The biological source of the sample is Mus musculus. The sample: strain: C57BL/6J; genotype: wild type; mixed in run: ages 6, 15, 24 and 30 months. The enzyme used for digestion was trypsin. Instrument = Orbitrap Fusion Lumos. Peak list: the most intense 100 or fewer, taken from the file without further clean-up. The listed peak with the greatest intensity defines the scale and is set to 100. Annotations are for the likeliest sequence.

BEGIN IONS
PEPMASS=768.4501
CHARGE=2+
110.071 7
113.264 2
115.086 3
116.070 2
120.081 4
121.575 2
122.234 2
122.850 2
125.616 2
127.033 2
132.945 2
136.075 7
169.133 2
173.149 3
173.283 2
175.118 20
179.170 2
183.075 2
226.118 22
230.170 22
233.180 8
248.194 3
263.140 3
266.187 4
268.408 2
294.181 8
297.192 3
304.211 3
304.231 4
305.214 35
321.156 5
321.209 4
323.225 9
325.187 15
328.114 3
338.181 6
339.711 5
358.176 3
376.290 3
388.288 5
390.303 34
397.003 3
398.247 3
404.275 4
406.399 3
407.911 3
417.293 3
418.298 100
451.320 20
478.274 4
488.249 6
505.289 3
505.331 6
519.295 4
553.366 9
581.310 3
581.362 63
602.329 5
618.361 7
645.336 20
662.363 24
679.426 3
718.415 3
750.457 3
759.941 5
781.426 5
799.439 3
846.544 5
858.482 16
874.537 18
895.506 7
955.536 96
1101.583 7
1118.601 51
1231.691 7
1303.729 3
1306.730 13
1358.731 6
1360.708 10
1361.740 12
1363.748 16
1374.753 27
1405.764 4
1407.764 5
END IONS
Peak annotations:
175.118,y1+
338.181,y2+
662.363,y5+
858.482,y7+
955.536,y8+
478.274,y8++
1118.601,y9+
418.298,b1+
581.362,b2+
874.537,b5+
321.156,y2-NH3+
645.336,y5-NH3+
390.303,a1+
553.366,a2+
846.544,a5+
759.941,parent-NH3++
226.118,internal PQ
263.140,internal VY
294.181,internal PPV
325.187,internal VPQ
358.176,internal YPP
488.249,internal PQVY
519.295,internal PPVPQ
618.361,internal PPVPQV
136.075,Imm-Y
305.214,tag ion
Leading candidate: [+304.2071]-LYPPVPQVYR
Conf.: firm, 99%
Next best: none
Chemical formula: C68[13C]7H115N15[15N]2O17; Error: +1.6 ppm; Explained intensity: 66%; Backbone bonds with an ion: 6 of 9; Protein: Cytochrome P450 4B1 (Cyp4b1, Q64462); Position in protein: 376-385